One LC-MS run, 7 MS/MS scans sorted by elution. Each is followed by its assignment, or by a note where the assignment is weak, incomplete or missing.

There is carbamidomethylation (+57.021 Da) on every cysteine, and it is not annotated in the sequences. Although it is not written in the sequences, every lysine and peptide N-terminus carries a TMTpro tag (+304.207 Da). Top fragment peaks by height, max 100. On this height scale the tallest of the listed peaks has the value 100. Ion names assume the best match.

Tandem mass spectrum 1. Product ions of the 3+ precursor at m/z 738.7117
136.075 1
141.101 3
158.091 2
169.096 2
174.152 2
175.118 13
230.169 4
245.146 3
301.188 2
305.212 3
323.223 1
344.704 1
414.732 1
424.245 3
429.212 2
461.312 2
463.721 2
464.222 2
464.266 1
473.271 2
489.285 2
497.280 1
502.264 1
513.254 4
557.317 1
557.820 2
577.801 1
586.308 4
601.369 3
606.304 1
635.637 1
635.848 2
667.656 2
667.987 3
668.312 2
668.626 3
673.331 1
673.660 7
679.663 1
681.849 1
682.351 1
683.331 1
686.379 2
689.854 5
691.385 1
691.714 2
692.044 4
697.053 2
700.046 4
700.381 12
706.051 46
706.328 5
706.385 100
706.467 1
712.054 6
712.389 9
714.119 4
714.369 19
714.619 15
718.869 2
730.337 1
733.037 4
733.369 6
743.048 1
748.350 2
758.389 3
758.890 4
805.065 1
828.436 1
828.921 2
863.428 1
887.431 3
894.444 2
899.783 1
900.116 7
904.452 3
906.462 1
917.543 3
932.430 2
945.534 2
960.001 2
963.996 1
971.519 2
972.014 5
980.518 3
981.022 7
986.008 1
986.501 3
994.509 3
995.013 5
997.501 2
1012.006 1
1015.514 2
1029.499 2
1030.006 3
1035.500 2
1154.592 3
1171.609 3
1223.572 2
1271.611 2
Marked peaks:
175.118 y1 +R
489.285 y4 +GTR
245.146 y4 2+
904.452 y9
502.264 y10 2+ +V
1171.609 y12 +PA
586.308 y12 2+
635.848 y13 2+ +V
758.389 y16 2+ +SAS
461.312 b1 +R
429.212 b5 2+
606.304 b9 2+
863.428 b15 2+
158.091 y1-NH3
887.431 y9-NH3
986.501 y10-NH3
1154.592 y12-NH3
601.369 b3-H3PO4
301.188 b3-H3PO4 2+
344.704 b4-H3PO4 2+
463.721 b6-H2O 2+
945.534 b7-H3PO4
473.271 b7-H3PO4 2+
513.254 b7-H2O 2+
557.317 b9-H3PO4 2+
971.519 b18-H3PO4 2+
706.051 parent-H3PO4 3+
733.037 parent-NH3 3+
305.212 cleaved tag
464.222 b6-H2O 2+ iso1
557.820 b9-H3PO4 2+ iso1
706.385 parent-H3PO4 3+ iso1
733.369 parent-NH3 3+ iso1
758.890 y16 2+ iso1
Peptide call: RAS[+79.9663]SASVPAVGASAEGTRR (90%) / RASS[+79.9663]ASVPAVGASAEGTRR (10%)
The fragments leave the site open.
Monoisotopic mass: 2213.1238 Da | Error: -4.8 ppm | Matched intensity: 53%

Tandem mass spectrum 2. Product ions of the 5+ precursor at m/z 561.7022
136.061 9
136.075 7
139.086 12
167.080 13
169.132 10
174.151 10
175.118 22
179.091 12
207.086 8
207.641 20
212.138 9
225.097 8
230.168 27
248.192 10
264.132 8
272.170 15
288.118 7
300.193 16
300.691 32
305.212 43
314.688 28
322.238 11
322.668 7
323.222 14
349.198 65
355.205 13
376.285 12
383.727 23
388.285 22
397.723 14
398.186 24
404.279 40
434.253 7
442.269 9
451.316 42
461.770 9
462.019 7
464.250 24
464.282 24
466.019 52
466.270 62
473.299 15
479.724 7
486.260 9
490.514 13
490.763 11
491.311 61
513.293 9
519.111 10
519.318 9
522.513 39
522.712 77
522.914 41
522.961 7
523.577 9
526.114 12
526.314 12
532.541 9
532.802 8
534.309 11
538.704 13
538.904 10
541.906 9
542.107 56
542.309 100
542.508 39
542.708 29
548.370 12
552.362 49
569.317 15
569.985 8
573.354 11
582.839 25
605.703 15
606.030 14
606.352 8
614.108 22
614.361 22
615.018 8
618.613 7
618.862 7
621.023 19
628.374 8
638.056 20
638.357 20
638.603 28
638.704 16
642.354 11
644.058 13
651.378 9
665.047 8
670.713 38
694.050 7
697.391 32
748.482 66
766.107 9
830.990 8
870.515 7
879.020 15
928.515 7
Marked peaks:
451.316 y1 +K
552.362 y2 +T
748.482 y4 +PV
638.357 y11 3+
670.713 y12 3+ +P
404.279 b1 +V
491.311 b2 +S
628.374 b3 +H
314.688 b3 2+
398.186 b4 2+ +S[+79.9663]
473.299 b2-H2O
697.391 b4-H3PO4
349.198 b4-H3PO4 2+
397.723 b5-H3PO4 2+
376.285 a1
542.107 parent-H3PO4 5+
305.212 cleaved tag
542.309 parent-H3PO4 5+ iso1
542.508 parent-H3PO4 5+ iso2
542.708 parent-H3PO4 5+ iso3
Peptide call: VSHS[+79.9663]PPPKQRSS[+79.9663]PVTK (75%) / VSHS[+79.9663]PPPKQRS[+79.9663]SPVTK (25%)
The fragments leave the site open.

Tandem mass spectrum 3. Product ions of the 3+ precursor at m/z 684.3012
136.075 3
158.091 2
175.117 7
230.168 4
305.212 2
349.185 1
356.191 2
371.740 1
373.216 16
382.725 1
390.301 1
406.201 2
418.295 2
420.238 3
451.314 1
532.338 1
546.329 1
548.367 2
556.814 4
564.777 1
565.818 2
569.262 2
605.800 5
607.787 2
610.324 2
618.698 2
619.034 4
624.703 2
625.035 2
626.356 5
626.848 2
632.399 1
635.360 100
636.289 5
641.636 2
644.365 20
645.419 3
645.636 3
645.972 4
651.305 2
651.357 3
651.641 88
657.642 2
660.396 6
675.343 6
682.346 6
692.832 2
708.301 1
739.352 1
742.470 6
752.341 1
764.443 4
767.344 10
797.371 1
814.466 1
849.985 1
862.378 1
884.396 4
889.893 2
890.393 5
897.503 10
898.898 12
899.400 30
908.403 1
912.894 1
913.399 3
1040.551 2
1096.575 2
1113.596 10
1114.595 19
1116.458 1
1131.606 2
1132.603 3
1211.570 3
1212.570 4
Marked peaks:
175.117 y1 +R
406.201 y4 +SSG
569.262 y5 +Y
682.346 y6 +L
797.371 y7 +D
884.396 y8 +S
607.787 y11 2+ +SSR
651.305 y12 2+ +S
420.238 b1 +D
158.091 y1-NH3
767.344 y14-H3PO4 2+
739.352 b4-H3PO4
636.289 b9-H3PO4 2+
692.832 b10-H3PO4 2+
651.641 parent-H3PO4 3+
136.075 immonium Y
305.212 cleaved tag
Peptide call: DS[+79.9663]YSSSRSDLYSSGR (75%) / DSYS[+79.9663]SSRSDLYSSGR (20%)
The fragments leave the site open.

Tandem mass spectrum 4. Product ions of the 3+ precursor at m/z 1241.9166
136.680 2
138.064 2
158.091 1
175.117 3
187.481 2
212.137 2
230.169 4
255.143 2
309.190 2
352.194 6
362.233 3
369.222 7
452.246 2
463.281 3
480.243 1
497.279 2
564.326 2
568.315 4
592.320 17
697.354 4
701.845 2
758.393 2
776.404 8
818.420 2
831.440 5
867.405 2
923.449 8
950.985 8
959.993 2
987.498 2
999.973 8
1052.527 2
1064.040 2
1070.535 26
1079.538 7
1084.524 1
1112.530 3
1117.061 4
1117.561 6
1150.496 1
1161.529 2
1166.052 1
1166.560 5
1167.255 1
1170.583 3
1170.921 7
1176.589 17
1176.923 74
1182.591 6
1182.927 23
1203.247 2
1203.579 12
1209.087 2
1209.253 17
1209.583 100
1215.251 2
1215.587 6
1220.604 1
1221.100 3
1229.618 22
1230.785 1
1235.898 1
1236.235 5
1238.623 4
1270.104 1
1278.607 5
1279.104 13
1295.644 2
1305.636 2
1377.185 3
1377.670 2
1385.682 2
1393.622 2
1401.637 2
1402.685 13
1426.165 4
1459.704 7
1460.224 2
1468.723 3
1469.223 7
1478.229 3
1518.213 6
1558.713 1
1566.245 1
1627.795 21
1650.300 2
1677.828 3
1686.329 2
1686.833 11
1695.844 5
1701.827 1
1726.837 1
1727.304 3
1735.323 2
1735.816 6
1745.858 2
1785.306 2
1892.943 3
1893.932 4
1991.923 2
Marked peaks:
175.117 y1 +R
369.222 y3 +PP
497.279 y4 +Q
568.315 y5 +A
697.354 y6 +E
923.449 y8 +PE
1079.538 y10 +GV
1305.636 y12 +PE
1402.685 y13 +P
701.845 y13 2+
1459.704 y14 +G
1627.795 y16 +PA
1166.052 y22 2+
1278.607 y24 2+ +PQ
362.233 b1 +G
463.281 b2 +T
592.320 b3 +E
776.404 b5 +PS
987.498 b8 +PGG
1393.622 b11 +T[+79.9663]PQ
867.405 b14 2+ +PSR
1161.529 b20 2+
158.091 y1-NH3
255.143 y2-NH3
352.194 y3-NH3
1892.943 y19-H3PO4
1117.061 y22-H3PO4 2+
1229.618 y24-H3PO4 2+
758.393 b5-H2O
1070.535 b9-H3PO4
1150.496 b9-H2O
1295.644 b11-H3PO4
818.420 b14-H3PO4 2+
999.973 b17-H3PO4 2+
1112.530 b20-H3PO4 2+
1209.583 b22-H3PO4 2+
564.326 a3
1209.253 parent-H3PO4 3+
1235.898 parent-H2O 3+
1236.235 parent-NH3 3+
480.243 int PPEGV
1117.561 y22-H3PO4 2+ iso1
1279.104 y24 2+ iso1
1893.932 y19-H3PO4 iso1
Peptide call: GTEPSPGGT[+79.9663]PQPSRPVS[+79.9663]PAGPPEGVPEEAQPPR (98%)
Monoisotopic mass: 3722.7303 Da | Error: -0.6 ppm | Matched intensity: 56%

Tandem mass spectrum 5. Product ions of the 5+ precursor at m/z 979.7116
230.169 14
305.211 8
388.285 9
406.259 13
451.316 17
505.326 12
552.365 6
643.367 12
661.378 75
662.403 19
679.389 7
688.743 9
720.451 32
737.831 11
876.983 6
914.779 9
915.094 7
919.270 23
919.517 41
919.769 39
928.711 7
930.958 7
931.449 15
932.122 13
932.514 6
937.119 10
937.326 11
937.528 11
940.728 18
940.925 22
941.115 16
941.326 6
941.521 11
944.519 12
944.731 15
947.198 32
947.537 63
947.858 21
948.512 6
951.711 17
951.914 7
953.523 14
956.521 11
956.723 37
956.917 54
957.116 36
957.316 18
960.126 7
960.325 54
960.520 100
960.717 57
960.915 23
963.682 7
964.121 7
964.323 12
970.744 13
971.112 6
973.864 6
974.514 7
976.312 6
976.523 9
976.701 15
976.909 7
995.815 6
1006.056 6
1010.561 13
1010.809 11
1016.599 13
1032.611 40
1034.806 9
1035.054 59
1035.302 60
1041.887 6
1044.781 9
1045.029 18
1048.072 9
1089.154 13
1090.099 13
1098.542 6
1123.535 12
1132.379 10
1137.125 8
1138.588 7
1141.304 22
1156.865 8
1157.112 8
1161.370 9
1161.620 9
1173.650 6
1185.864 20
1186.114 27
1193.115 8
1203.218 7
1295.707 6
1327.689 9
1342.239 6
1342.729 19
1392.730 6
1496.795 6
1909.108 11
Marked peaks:
451.316 y1 +K
552.365 y2 +T
720.451 y4 +PA
1016.599 y8
1032.611 y14 2+
688.743 y14 3+
1089.154 y15 2+ +I
406.259 b1 +T
505.326 b2 +V
737.831 b10 2+
661.378 b4-H3PO4
956.521 b7-H3PO4
1123.535 b8-H3PO4
930.958 b16-H3PO4 2+
960.126 parent-H3PO4 5+
976.312 parent-NH3 5+
305.211 cleaved tag
Peptide call: TVSS[+79.9663]PPTS[+79.9663]PRPGSAATVSASTSNIIPPRHQKPAGAPATK (40%) / TVSSPPT[+79.9663]S[+79.9663]PRPGSAATVSASTSNIIPPRHQKPAGAPATK (30%) / TVS[+79.9663]SPPTS[+79.9663]PRPGSAATVSASTSNIIPPRHQKPAGAPATK (10%)
The fragments leave the site open.

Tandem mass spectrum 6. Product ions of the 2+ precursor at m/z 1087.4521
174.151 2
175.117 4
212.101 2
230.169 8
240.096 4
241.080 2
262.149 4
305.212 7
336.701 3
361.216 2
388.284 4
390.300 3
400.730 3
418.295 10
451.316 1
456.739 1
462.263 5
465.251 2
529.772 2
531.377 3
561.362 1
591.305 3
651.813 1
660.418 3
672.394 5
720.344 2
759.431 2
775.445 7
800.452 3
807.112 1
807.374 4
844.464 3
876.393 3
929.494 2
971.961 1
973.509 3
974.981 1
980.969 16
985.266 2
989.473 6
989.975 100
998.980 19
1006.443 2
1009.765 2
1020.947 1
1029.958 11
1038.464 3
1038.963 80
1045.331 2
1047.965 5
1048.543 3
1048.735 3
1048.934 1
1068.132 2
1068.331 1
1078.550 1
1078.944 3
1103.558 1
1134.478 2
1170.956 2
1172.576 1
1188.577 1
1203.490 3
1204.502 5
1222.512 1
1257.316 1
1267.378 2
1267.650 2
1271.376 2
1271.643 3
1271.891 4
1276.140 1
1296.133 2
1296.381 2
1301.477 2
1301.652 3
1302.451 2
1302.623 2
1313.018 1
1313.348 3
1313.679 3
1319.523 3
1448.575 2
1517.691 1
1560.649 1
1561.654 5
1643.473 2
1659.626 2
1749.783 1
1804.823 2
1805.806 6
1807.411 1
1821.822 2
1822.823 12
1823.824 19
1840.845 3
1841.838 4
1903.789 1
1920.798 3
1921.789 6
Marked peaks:
175.117 y1 +R
262.149 y2 +S
361.216 y3 +V
462.263 y4 +T
591.305 y5 +E
720.344 y6 +E
807.374 y7 +S
418.295 b1 +L
531.377 b2 +L
660.418 b3 +E
775.445 b4 +D
876.393 y8-H3PO4
1134.478 y10-H3PO4
1301.477 y11-H3PO4
844.464 b5-H3PO4
973.509 b6-H3PO4
390.300 a1
1038.464 parent-H3PO4 2+
1078.944 parent-NH3 2+
305.212 cleaved tag
Peptide call: LLEDS[+79.9663]EES[+79.9663]SEETVSR (85%)
Monoisotopic mass: 2172.9037 Da | Error: -6.5 ppm | Matched intensity: 15%

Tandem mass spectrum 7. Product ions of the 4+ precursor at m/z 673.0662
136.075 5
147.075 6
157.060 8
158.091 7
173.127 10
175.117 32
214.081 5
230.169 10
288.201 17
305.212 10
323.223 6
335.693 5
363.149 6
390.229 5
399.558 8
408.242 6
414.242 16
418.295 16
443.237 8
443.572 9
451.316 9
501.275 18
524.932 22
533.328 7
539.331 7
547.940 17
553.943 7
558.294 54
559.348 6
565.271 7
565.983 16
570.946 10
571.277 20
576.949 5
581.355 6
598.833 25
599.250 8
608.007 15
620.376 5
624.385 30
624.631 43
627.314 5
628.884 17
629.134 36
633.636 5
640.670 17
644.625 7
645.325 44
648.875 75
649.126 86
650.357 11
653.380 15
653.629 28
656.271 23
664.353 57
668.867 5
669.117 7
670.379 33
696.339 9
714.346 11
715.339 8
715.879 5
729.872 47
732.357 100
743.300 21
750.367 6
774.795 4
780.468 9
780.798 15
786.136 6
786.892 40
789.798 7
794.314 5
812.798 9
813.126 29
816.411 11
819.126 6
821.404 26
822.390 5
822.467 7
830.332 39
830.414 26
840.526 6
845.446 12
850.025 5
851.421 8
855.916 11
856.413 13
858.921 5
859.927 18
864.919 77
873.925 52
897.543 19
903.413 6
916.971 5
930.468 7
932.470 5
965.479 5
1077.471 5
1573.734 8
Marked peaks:
175.117 y1 +R
288.201 y2 +L
599.250 y5 +SGS[+79.9663]
656.271 y6 +G
743.300 y7 +S
830.332 y8 +S
418.295 b1 +I
670.379 b3 +HD
335.693 b3 2+
598.833 b7 2+
399.558 b7 3+
664.353 b8 2+ +M
443.237 b8 3+
729.872 b9 2+ +M
786.892 b10 2+ +N
524.932 b10 3+
830.414 b11 2+ +S
553.943 b11 3+
873.925 b12 2+ +S
930.468 b13 2+ +I
158.091 y1-NH3
414.242 y4-H3PO4
501.275 y5-H3PO4
558.294 y6-H3PO4
645.325 y7-H3PO4
363.149 y7-H2O 2+
732.357 y8-H3PO4
845.446 y9-H3PO4
932.470 y10-H3PO4
821.404 b11-H2O 2+
864.919 b12-H2O 2+
305.212 cleaved tag
443.572 b8 3+ iso1
Peptide call: IHDLREQMMNSSISSGSGS[+79.9663]LR (98%)
Monoisotopic mass: 2688.2685 Da | Error: -12.2 ppm | Matched intensity: 51%

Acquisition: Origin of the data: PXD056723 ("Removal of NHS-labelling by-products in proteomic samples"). Organisms in this study: Homo sapiens and Bos taurus. Recorded for this sample: strain: Expi293; material: cell line tryptic peptides; treatment: pooled quench conditions; extract: phosphopeptide enriched (Zr IMAC); pooled channels: Tris, hydroxylamine, methylamine quench. The proteins had been digested by trypsin. These are HCD spectra acquired on Orbitrap Ascend.